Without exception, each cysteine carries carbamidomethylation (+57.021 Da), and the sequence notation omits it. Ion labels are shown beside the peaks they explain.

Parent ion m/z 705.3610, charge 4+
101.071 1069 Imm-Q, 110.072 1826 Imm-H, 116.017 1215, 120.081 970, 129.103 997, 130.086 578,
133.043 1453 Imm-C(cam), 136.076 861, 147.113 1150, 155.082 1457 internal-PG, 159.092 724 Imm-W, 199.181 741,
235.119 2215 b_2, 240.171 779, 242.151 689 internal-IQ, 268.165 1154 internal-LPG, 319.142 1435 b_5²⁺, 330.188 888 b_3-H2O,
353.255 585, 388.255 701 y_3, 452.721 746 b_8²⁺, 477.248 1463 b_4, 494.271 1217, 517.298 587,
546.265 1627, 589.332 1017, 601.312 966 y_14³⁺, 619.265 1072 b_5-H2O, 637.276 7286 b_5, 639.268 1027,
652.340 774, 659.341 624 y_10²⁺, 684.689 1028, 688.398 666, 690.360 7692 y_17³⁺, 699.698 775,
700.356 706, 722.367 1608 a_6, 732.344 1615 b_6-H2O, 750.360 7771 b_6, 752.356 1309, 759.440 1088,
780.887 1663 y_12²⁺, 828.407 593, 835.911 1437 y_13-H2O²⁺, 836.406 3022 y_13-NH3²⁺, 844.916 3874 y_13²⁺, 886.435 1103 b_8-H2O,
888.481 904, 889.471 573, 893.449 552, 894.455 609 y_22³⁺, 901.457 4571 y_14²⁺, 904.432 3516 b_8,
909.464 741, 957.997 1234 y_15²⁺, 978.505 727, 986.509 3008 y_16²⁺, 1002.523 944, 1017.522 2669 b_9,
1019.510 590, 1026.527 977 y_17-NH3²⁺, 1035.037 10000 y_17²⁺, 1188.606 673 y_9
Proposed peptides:
* HPLECLPGLIQDKEWN[Deamidated]EKELQKL, 85%
* none of these, 15%
Calculated mass: 2817.4371 Da
Cleavages seen: 13 of 22
Protein: Mis18-binding protein 1 (MIS18BP1, Q6P0N0)
Protein positions: 866-888
Protein's organism: Homo sapiens
Observed mass: 2817.415 Da
Residues the ladder does not order: L3-E4, D12-K13, W15-L20, Q21-L23

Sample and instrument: Source species: Homo sapiens. The sample: strain: Jurkat; extract: K-GG peptide immunoprecipitation; method: SILAC triple labelling (light/medium/heavy), basic reversed-phase fractionation; fraction: basic reversed-phase fraction 3. Precursors were fragmented using HCD.